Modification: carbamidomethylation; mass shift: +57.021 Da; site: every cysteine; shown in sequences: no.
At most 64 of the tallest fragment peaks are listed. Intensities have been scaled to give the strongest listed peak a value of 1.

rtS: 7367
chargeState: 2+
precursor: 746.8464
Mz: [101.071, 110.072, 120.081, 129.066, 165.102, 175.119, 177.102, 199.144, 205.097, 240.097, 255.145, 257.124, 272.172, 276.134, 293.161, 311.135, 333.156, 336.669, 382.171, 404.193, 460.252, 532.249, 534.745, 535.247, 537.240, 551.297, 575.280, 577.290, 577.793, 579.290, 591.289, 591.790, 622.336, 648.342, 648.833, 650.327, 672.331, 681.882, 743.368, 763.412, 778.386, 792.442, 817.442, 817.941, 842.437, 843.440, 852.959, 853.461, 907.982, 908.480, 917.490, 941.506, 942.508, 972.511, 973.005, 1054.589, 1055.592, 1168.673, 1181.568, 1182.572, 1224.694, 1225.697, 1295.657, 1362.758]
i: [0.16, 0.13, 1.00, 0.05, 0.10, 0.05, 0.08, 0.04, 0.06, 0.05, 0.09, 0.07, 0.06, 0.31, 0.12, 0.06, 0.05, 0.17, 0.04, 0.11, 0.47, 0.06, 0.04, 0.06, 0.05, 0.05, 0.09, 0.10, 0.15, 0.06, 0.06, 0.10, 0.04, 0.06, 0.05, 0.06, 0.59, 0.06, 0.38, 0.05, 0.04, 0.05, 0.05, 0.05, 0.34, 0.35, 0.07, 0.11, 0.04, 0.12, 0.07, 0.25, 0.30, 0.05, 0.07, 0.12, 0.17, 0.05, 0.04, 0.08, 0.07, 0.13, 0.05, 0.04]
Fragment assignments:
175.12: y1 +R
792.44: y7
591.29: y5-NH3
Top hit: DCVYYLAVGNYR (low)
Observed mass: 1491.678 Da
Another precursor seems to contribute: AGFQQAAAEHGLIVVAPDTSPR [z=3] - b2 129.07, y2 272.17, b3 276.13, b4 404.19, y4 460.25, b5 532.25, y5 575.28, y6 672.33, y7 743.37, y8 842.44, y9 941.51, y10 1054.59, b12 1181.57, y12 1224.69

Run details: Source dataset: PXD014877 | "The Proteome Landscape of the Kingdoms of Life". The sample: organism: Gallus gallus; fraction: high-pH fraction 7. Digested with trypsin. Measured on Q Exactive (HCD).